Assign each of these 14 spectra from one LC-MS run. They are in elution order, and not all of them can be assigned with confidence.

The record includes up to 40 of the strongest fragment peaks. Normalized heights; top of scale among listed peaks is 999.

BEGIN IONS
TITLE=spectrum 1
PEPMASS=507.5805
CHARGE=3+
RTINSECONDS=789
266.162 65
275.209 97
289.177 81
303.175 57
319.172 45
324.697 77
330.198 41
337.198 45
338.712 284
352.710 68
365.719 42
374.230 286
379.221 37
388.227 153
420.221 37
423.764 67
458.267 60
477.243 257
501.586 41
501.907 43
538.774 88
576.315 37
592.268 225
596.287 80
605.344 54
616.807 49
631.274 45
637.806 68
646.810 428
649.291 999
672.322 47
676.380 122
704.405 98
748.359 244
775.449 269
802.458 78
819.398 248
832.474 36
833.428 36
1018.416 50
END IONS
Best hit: DLTDDKEQWDKK
Reliability: 99%
Fragment annotation:
- 646.81: y10^2+
- 275.21: y2
- 538.77: y8^2+
- 596.29: y9^2+
- 637.81: y10-H2O^2+
- 501.91: precursor-NH3^3+
- 576.32: y4

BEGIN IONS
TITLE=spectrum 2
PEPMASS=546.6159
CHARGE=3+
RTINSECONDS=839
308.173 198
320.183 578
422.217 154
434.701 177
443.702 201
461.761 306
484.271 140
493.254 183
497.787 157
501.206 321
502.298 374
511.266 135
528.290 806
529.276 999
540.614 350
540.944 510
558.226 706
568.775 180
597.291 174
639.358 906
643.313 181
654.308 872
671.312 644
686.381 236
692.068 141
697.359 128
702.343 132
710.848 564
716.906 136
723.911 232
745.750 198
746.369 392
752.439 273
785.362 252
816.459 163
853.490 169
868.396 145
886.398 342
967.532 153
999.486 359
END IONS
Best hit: RNDDGINTLHGNLAK
Reliability: 99%
Fragment annotation:
- 639.36: y6
- 654.31: b12^2+
- 558.23: b5
- 671.31: b6
- 320.18: y6^2+
- 710.85: b13^2+
- 540.94: precursor-NH3^3+
- 746.37: b14^2+
- 502.30: y5
- 999.49: b9
- 540.61: precursor-H2O^3+
- 886.40: b8
- 501.21: b4
- 752.44: y7
- 785.36: b7
- 443.70: b8^2+
- 308.17: internal LHG
- 643.31: a6
- 568.78: b10^2+
- 434.70: b8-H2O^2+
- 597.29: b11^2+
- 853.49: y8
- 422.22: internal LHGN
- 967.53: y9
- 868.40: b8-H2O
- 484.27: y9^2+
- 702.34: b13-NH3^2+

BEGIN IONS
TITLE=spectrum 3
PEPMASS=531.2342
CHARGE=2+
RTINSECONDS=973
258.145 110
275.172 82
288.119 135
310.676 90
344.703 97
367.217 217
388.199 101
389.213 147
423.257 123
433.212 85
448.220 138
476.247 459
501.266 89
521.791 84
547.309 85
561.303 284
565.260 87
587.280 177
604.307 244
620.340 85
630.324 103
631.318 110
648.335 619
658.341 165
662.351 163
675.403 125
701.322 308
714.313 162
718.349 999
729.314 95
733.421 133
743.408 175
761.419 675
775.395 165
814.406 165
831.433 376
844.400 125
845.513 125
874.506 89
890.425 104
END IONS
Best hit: M[Oxidation]SIYDASMK
Reliability: 60%
Fragment annotation:
- 714.31: y6
Looks chimeric with: VTKGDFIINQSNQK (3+), giving y2 275.17, y3 389.21, y4 476.25, b5 501.27, y5 604.31, b6 648.34, y6 718.35, b7 761.42, y7 831.43, b8 874.51

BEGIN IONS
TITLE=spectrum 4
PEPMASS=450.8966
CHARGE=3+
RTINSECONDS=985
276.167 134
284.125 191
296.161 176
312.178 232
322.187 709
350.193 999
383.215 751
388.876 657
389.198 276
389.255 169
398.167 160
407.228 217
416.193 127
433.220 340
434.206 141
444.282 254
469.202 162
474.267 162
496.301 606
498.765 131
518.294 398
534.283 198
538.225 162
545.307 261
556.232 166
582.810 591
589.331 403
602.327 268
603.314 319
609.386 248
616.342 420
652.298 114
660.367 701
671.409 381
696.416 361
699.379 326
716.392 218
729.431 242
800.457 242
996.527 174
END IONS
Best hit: DAPADNASLLAHR
Reliability: 99%
Fragment annotation:
- 383.22: y3
- 322.19: internal LAH
- 388.88: y11^3+
- 496.30: y4
- 582.81: y11^2+
- 696.42: y6
- 609.39: y5
- 312.18: y2
- 534.28: y10^2+
- 284.13: b3
- 996.53: y9
- 469.20: internal PADNA
- 398.17: internal PADN
- 498.77: y9^2+

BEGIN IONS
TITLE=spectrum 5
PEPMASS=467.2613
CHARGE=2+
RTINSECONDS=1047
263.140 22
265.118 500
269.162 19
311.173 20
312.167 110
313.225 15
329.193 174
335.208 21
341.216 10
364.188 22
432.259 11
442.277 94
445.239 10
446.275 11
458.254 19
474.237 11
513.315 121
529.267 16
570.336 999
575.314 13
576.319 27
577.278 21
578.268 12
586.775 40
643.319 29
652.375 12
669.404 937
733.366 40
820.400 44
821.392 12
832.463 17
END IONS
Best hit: TYVGALPGR
Reliability: 99%
Fragment annotation:
- 570.34: y6
- 669.40: y7
- 265.12: b2
- 329.19: y3
- 513.32: y5
- 312.17: y3-NH3
- 442.28: y4
- 364.19: b3
- 263.14: internal YV
- 335.21: y7^2+
- 458.25: precursor-H2O^2+
- 832.46: y8
- 652.38: y7-NH3
- 474.24: b5-H2O
- 341.22: internal VGAL

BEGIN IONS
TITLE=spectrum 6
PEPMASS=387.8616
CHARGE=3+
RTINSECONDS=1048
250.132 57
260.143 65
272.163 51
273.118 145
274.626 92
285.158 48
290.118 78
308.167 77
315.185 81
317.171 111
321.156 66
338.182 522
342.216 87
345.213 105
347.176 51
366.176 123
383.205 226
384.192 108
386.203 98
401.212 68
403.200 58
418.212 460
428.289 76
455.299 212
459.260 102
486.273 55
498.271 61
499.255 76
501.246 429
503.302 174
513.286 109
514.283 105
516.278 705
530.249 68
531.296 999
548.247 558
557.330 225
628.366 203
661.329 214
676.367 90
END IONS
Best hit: FREDLYYR
Reliability: 90%
Fragment annotation:
- 548.25: b4
- 338.18: y2
- 501.25: y3
- 661.33: b5
- 274.63: b4^2+
- 321.16: y2-NH3

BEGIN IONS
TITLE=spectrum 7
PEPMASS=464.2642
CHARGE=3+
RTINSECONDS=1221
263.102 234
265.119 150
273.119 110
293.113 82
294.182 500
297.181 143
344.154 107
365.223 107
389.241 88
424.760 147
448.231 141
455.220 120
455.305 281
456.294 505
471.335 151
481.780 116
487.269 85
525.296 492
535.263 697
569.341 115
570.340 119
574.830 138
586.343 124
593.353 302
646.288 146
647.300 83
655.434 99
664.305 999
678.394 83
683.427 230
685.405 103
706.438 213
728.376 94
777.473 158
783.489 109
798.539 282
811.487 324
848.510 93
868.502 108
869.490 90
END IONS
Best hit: ELVSNAALHPALR
Reliability: 99%
Fragment annotation:
- 456.29: y4
- 525.30: y10^2+
- 593.35: y5
- 706.44: y6
- 777.47: y7
- 424.76: y8^2+
- 297.18: y5^2+
- 574.83: y11^2+
- 481.78: y9^2+
- 273.12: internal SNA
- 344.15: internal SNAA
- 848.51: y8
- 389.24: y7^2+

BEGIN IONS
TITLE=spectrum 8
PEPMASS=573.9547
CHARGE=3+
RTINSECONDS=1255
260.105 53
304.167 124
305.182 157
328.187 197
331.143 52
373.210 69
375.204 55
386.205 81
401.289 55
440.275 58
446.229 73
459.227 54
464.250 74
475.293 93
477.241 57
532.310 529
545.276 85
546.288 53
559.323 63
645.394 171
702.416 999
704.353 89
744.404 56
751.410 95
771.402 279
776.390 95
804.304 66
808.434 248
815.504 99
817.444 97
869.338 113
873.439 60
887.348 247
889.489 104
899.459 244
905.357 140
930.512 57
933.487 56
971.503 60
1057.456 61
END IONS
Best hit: GTSGGGGGTGDTIGIGGIGTK
Reliability: 90%
Fragment annotation:
- 702.42: y8
- 532.31: y6
- 887.35: b12-H2O
- 645.39: y7
- 305.18: y3
- 905.36: b12
- 815.50: y9
- 475.29: y5
- 804.30: b11
- 1057.46: b14-H2O
Looks chimeric with: FVGAPAEDALR (2+), giving b3 304.17, b4 375.20, y7 771.40, y9 899.46

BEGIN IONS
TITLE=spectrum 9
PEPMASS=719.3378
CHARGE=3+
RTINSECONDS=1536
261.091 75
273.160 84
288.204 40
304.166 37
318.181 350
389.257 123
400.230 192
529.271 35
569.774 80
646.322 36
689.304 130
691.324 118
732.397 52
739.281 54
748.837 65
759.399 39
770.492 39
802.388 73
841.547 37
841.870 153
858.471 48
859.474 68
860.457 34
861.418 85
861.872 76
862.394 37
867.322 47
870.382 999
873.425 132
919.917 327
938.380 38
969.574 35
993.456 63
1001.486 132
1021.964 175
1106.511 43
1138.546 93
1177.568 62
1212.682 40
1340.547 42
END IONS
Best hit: LGFVGGEDGWHQAIC[Carbamidomethyl]EPGAR
Reliability: 99%
Fragment annotation:
- 870.38: y16^2+
- 318.18: b3
- 919.92: y17^2+
- 400.23: y4
- 1021.96: y19^2+
- 841.87: y15^2+
- 873.43: y8
- 1001.49: y9
- 689.30: y6
- 691.32: y12^2+
- 1138.55: y10
- 569.77: y10^2+
- 861.87: y16-NH3^2+
- 802.39: y7
- 748.84: y13^2+
- 993.46: y18^2+
- 304.17: internal GFV
- 529.27: y5

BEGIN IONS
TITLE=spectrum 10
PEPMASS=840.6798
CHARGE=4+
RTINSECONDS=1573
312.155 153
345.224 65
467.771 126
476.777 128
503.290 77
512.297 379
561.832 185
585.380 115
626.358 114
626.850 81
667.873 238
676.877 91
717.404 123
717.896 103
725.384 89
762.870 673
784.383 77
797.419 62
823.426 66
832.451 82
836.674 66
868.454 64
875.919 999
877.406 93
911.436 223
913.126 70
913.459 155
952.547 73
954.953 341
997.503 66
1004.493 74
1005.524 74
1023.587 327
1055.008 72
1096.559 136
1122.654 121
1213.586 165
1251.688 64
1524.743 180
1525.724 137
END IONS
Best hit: ELGVKPAVSAAVETVSAPEPDVSEEASEHVVAR
Reliability: 90%
Fragment annotation:
- 875.92: y16^2+
- 762.87: y14^2+
- 512.30: b11^2+
- 954.95: y18^2+
- 1023.59: b11
- 667.87: b14-H2O^2+
- 911.44: y17^2+
- 561.83: b12^2+
- 1524.74: y14
- 1213.59: y11
- 312.16: internal PDV
- 476.78: b10^2+
- 467.77: b10-H2O^2+
- 717.40: b15-H2O^2+
- 1122.65: b12
- 626.36: b13^2+
- 717.90: b15-NH3^2+
- 676.88: b14^2+
- 503.29: b11-H2O^2+
- 1004.49: y19^2+
- 952.55: b10
- 1055.01: y20^2+
- 997.50: y9
- 345.22: y3
- 1251.69: b13
- 797.42: y7

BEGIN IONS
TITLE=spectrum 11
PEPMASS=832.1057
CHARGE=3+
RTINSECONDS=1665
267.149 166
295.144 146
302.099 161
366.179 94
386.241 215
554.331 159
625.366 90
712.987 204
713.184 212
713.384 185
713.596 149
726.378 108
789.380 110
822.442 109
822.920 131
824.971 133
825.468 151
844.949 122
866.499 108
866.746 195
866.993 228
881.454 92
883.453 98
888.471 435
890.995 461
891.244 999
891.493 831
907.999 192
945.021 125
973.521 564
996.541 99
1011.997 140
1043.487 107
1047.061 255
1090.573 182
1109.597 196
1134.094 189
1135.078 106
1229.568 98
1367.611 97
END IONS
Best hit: AGVSSFGISGTNAHVILEEAPAPAAK
Reliability: 90%
Fragment annotation:
- 973.52: y20^2+
- 888.47: y18^2+
- 1047.06: y21^2+
- 386.24: y4
- 1134.09: y23^2+
- 1090.57: y22^2+
- 554.33: y6
- 945.02: y19^2+
- 844.95: y17^2+
- 996.54: y10
- 883.45: y9
- 625.37: y7

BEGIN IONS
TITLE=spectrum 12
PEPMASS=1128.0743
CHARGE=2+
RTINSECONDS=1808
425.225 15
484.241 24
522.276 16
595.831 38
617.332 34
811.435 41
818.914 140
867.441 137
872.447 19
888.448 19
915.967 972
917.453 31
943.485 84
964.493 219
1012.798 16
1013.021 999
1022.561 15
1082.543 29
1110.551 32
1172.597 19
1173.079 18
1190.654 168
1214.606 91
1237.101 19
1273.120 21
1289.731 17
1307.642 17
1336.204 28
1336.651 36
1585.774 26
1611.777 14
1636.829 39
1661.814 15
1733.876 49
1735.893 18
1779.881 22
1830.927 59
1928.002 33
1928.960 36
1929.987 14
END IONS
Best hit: MVPPPPPPLDGVDAPVESVDAR
Reliability: 90%
Fragment annotation:
- 1013.02: y20^2+
- 915.97: y18^2+
- 964.49: y19^2+
- 818.91: y16^2+
- 867.44: y17^2+
- 1214.61: y12
- 943.49: y9
- 1830.93: y18
- 1733.88: y17
- 1636.83: y16
- 617.33: internal PPPPLD
- 872.45: y8
- 522.28: b5
- 425.23: b4

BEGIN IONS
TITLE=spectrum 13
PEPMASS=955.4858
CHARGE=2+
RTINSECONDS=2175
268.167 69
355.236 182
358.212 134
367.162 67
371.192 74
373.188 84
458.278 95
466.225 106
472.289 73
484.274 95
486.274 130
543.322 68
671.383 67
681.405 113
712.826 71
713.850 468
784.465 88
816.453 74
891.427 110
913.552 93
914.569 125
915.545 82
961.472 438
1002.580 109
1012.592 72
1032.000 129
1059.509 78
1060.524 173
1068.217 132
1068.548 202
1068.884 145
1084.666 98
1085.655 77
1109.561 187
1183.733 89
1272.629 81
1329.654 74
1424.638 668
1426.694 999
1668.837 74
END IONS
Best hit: LQLEPGPDVPFWC[Carbamidomethyl]PVR
Reliability: 90%
Fragment annotation:
- 1426.69: y12
- 713.85: y12^2+
- 961.47: y7
- 355.24: b3
- 1060.52: y8
- 484.27: b4
- 1272.63: y10
- 1329.65: y11
- 371.19: internal QLE
- 1668.84: y14
- 367.16: internal PGPD

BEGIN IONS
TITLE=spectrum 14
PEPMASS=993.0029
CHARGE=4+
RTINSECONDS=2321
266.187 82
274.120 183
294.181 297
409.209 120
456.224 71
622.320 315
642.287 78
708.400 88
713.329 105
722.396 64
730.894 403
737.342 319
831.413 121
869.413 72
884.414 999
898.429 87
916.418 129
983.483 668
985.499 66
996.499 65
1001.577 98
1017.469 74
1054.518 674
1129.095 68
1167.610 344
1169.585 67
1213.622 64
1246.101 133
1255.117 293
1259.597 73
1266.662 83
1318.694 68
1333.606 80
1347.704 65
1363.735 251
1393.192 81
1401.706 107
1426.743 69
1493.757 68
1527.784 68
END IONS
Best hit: SWSLDAAGQTTGTGPIEEPKPQLSGPPVIAVFDGGVDFK
Reliability: 90%
Fragment annotation:
- 884.41: y8
- 1054.52: y10
- 983.48: y9
- 730.89: y14^2+
- 1167.61: y11
- 737.34: y7
- 622.32: y6
- 294.18: y2
- 1255.12: b25^2+
- 1363.74: y13
- 274.12: b2
- 1246.10: b25-H2O^2+
- 916.42: b9
- 409.21: y3
- 1401.71: b28^2+
- 713.33: b7-H2O
- 1266.66: y12
- 1393.19: b28-NH3^2+
- 1333.61: b14
- 642.29: b6-H2O
- 1017.47: b10
- 456.22: b4-H2O
- 1493.76: b30^2+
- 1318.69: y25^2+
- 1213.62: y23^2+

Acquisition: The analysed material came from Myxococcus xanthus DK 1622. The sample: strain: DK1622 background; material: cells. The sample was digested using trypsin. Setup: Orbitrap Exploris 480, HCD.